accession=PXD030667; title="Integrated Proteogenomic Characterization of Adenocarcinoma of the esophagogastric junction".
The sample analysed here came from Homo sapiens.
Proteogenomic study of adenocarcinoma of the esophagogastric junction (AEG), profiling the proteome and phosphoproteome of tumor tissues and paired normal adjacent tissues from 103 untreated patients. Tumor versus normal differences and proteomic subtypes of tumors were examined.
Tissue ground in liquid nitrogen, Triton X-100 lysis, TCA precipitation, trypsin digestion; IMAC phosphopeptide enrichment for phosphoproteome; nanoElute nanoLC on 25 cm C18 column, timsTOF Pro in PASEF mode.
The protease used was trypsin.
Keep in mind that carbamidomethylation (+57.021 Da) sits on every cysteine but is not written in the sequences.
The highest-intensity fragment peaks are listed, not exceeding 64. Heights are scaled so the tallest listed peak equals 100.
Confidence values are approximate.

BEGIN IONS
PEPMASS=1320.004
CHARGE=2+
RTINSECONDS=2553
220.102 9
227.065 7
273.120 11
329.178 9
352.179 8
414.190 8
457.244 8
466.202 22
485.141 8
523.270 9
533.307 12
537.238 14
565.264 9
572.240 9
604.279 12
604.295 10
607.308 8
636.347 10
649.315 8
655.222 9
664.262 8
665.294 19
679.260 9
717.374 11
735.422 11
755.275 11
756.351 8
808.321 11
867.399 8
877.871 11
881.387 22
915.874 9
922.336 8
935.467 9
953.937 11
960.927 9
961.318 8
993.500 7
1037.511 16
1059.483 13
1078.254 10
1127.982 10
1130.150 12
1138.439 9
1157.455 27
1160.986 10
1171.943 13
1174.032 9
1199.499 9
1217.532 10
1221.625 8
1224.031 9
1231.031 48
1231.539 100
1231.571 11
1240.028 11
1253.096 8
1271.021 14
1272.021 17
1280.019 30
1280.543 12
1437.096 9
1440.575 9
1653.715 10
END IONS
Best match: VHNDAQS(ph)FDY(ph)DHDAFLGAEEAK - 90%
Modified residues: phosphorylation on S7 and phosphorylation on Y10; Explained intensity: 15%; Source protein: Calumenin (CALU, O43852); Residues: 38-59; Taxon: Homo sapiens; Measured neutral mass: 2637.993 Da; Order not fixed by the main ion series: V1-D4, S7-D13, A14-F15, G17-K22
Assignments: 329.18: y3-H2O; 466.20: b4; 537.24: b5; 604.30: y6; 665.29: b6; 717.37: y7; 881.39: b8-H3PO4; 935.47: y9; 1271.02: prec-H3PO4(2+)